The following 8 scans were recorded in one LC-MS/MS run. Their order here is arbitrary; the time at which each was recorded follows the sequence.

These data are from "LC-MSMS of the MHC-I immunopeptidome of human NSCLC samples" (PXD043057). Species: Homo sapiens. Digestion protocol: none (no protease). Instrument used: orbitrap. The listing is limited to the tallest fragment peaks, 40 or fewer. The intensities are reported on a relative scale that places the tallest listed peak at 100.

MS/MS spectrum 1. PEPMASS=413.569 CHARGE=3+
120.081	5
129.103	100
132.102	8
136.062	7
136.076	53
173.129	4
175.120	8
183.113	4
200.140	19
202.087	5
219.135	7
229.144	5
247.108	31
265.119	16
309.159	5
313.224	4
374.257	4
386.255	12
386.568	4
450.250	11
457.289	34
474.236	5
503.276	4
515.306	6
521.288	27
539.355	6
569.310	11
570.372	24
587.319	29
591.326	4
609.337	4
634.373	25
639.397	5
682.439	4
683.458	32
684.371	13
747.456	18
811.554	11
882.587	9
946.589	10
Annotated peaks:
  450.250 y3 +KRM[Oxidation]
  521.288 y4 +A
  634.373 y5 +L
  747.456 y6 +L
  946.589 y8 +AK
  457.289 y4-CH4SO
  503.276 y4-H2O
  570.372 y5-CH4SO
  683.458 y6-CH4SO
  811.554 y7-CH4SO
  882.587 y8-CH4SO
  474.236 b4-H2O
  587.319 b5-H2O
  265.119 a2
  313.224 internal AKL
  136.076 Y immonium
Leading candidate: EYAKLLAKRM[Oxidation]
Probability correct: 99%
RT: 38.4 min

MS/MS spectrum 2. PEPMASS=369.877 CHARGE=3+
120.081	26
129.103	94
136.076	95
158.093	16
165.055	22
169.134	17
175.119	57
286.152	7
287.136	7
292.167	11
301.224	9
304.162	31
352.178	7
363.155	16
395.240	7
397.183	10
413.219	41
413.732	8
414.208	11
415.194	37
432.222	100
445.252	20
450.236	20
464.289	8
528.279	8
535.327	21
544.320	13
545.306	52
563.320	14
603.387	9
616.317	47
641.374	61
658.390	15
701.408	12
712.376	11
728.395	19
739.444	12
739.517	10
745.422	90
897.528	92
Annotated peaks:
  175.119 y1 +R
  304.162 y2 +E
  432.222 y3 +Q
  545.306 y4 +L
  658.390 y5 +I
  745.422 y6 +S
  450.236 b4
  563.320 b5 +I
  158.093 y1-NH3
  286.152 y2-H2O
  287.136 y2-NH3
  414.208 y3-H2O
  415.194 y3-NH3
  528.279 y4-NH3
  728.395 y6-NH3
  535.327 a5
  292.167 internal YK
  136.076 Y immonium
Leading candidate: AYKSILQER
Probability correct: 99%
RT: 52.0 min

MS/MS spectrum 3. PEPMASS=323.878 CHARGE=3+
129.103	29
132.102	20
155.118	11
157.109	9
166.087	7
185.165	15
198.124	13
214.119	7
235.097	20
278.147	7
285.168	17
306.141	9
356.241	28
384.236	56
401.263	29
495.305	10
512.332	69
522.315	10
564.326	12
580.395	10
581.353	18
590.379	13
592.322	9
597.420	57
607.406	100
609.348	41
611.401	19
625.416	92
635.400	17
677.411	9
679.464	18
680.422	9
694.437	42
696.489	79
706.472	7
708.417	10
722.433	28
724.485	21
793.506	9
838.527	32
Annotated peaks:
  132.102 y1 +I
  285.168 b2 +RQ
  384.236 b3 +V
  512.332 b4 +K
  625.416 b5 +L
  724.485 b6 +V
  838.527 b7 +N
  495.305 b4-NH3
  607.406 b5-H2O
  706.472 b6-H2O
  356.241 a3
  597.420 a5
  696.489 a6
  214.119 internal VN
Leading candidate: RQVKLVNI
Probability correct: 99%
RT: 66.9 min

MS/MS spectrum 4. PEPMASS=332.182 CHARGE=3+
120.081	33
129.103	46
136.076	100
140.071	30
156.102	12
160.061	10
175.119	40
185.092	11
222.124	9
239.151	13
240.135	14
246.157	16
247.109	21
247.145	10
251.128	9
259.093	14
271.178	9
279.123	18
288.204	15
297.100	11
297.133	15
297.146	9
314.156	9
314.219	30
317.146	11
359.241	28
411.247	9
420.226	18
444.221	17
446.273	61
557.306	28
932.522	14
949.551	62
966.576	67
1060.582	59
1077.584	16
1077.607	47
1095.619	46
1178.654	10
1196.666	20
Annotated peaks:
  288.204 y2 +RI
  359.241 y3 +A
  446.273 y4 +S
  420.226 b3 +KQY
  271.178 y2-NH3
  557.306 y5-H2O
  239.151 b2-H2O
  240.135 b2-NH3
  120.081 b2-H2O++
  444.221 internal ESAR
  136.076 Y immonium
Leading candidate: KQYESARI
Probability correct: 99%
RT: 32.0 min

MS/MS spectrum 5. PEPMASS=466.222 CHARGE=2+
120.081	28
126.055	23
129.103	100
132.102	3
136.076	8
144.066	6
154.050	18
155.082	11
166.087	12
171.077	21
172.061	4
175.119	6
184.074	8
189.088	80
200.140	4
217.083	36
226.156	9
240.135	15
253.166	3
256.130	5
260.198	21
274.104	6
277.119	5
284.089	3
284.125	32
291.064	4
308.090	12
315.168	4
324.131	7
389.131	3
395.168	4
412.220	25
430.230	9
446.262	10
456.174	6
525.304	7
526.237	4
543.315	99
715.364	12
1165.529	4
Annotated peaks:
  132.102 y1 +L
  260.198 y2 +K
  446.262 y4 +GE
  543.315 y5 +P
  715.364 y7 +GD
  217.083 b2 +SE
  274.104 b3 +G
  389.131 b4 +D
  525.304 y5-H2O
  189.088 a2
  155.082 internal PG
  284.125 internal PGE
  315.168 internal GEK
  412.220 internal PGEK
Leading candidate: SEGDPGEKL
Probability correct: 99%
RT: 32.3 min

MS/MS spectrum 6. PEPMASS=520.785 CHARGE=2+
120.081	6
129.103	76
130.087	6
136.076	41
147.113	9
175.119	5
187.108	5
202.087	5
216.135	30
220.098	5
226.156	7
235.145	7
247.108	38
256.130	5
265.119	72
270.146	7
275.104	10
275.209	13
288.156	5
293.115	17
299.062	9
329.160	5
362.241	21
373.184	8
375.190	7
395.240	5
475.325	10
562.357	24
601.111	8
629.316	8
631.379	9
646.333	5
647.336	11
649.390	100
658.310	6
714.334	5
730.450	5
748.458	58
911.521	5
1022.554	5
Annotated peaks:
  147.113 y1 +K
  275.209 y2 +K
  362.241 y3 +S
  475.325 y4 +L
  562.357 y5 +S
  649.390 y6 +S
  748.458 y7 +V
  911.521 y8 +Y
  293.115 b2 +EY
  129.103 y1-H2O
  130.087 y1-NH3
  631.379 y6-H2O
  730.450 y7-H2O
  275.104 b2-H2O
  265.119 a2
  187.108 internal VS
  216.135 internal SK
  270.146 internal SSL-H2O
  288.156 internal SSL
  375.190 internal SSLS
  136.076 Y immonium
Leading candidate: EYVSSLSKK
Probability correct: 99%
RT: 29.7 min

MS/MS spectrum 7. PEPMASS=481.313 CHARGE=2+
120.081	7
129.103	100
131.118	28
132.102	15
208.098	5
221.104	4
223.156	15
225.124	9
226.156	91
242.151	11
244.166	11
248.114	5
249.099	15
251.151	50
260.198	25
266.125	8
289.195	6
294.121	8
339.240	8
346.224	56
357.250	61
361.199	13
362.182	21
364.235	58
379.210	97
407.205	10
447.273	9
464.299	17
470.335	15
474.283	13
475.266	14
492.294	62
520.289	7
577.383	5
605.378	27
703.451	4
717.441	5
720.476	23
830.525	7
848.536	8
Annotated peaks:
  132.102 y1 +I
  260.198 y2 +K
  357.250 y3 +P
  470.335 y4 +I
  720.476 y6 +HL
  848.536 y7 +Q
  242.151 b2 +IQ
  379.210 b3 +H
  492.294 b4 +L
  605.378 b5 +I
  830.525 b7 +PK
  339.240 y3-H2O
  703.451 y6-NH3
  225.124 b2-NH3
  361.199 b3-H2O
  362.182 b3-NH3
  474.283 b4-H2O
  475.266 b4-NH3
  464.299 a4
  577.383 a5
  223.156 internal HL-CO
  226.156 internal PK
  251.151 internal HL
  266.125 internal QH
  364.235 internal HLI
Leading candidate: IQHLIPKI
Probability correct: 99%
RT: 76.9 min

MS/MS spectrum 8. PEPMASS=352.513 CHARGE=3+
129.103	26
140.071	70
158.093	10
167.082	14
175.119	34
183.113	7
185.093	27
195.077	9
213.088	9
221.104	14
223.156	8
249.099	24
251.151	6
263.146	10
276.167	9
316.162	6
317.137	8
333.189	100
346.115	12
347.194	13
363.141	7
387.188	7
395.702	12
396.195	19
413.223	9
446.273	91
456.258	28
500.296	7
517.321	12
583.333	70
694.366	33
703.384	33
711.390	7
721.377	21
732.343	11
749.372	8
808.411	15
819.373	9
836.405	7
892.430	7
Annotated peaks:
  175.119 y1 +R
  276.167 y2 +T
  333.189 y3 +G
  446.273 y4 +I
  583.333 y5 +H
  711.390 y6 +Q
  413.223 y7++ +N
  158.093 y1-NH3
  316.162 y3-NH3
  694.366 y6-NH3
  347.194 y6-H2O++
  808.411 y7-NH3
  213.088 b2-H2O
  223.156 internal HI-CO
  251.151 internal HI
Leading candidate: ETNQHIGTR
Probability correct: 99%
RT: 14.4 min